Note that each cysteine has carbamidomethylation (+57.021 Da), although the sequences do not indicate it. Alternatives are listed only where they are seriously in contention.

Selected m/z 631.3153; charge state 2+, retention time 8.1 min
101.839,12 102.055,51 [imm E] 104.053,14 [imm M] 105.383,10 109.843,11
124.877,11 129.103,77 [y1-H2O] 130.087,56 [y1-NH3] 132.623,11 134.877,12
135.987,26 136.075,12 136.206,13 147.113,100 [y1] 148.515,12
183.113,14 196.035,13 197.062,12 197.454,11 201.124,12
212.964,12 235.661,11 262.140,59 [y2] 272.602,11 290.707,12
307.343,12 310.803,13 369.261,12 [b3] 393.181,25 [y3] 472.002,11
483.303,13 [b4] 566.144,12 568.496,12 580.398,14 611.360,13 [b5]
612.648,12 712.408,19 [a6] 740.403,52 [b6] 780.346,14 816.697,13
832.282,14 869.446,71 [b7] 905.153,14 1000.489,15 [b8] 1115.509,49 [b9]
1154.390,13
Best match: RVLNQEEMDK, 0.99
Modifications: none
Precursor mass error: +2.2 ppm
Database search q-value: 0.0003
Source protein: Caspase-1 (Casp1, P29452)
Position in protein: 33-42
Organism: Mus musculus
Observed mass: 1260.616 Da
Stretches of unproven order: R1-L3

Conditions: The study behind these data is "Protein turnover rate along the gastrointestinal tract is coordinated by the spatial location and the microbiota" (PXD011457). Material from Mus musculus was analysed. Recorded for this sample: fraction: SAX fraction pH 3. The proteins had been digested by trypsin. The method of fragmentation was HCD.